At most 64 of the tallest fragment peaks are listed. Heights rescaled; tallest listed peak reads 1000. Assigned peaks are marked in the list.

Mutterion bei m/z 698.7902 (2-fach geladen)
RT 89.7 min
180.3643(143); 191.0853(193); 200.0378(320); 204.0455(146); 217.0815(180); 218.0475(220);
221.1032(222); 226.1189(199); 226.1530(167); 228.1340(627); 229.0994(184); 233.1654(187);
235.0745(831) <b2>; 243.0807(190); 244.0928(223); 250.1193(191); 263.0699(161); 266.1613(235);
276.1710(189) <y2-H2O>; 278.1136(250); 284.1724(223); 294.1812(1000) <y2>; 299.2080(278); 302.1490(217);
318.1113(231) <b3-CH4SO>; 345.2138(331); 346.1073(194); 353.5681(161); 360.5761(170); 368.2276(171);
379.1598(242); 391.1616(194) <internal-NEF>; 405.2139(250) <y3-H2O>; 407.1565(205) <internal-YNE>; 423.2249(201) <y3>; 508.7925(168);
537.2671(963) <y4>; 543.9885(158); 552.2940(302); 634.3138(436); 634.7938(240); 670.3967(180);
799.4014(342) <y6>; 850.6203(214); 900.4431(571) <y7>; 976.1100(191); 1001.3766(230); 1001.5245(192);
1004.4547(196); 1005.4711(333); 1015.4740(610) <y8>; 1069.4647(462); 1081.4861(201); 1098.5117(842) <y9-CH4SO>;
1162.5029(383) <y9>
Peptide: SM[Oxidation]M[Oxidation]DTVYNEFK - high, 99%
Molecular formula: C59H89N13O22S2
Calculated mass: 1395.5687 Da
Mass error: -2.0 ppm
Explained intensity: 42%
Bonds covered: 7 of 10
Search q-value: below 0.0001
From protein: Sulfite reductase, dissimilatory-type, beta subunit (dsrB-1, Q8KE39)
Protein positions: 149-159
Taxon: Chlorobaculum tepidum
Precursor neutral mass: 1395.566 Da
Order taken from the database: S1-M2, V6-Y7, F10-K11

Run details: The material is from Chlorobaculum tepidum TLS. The sample: material: whole cell lysate; time: 20 hours post incubation. The protease here was trypsin. Which fragmentation method? HCD.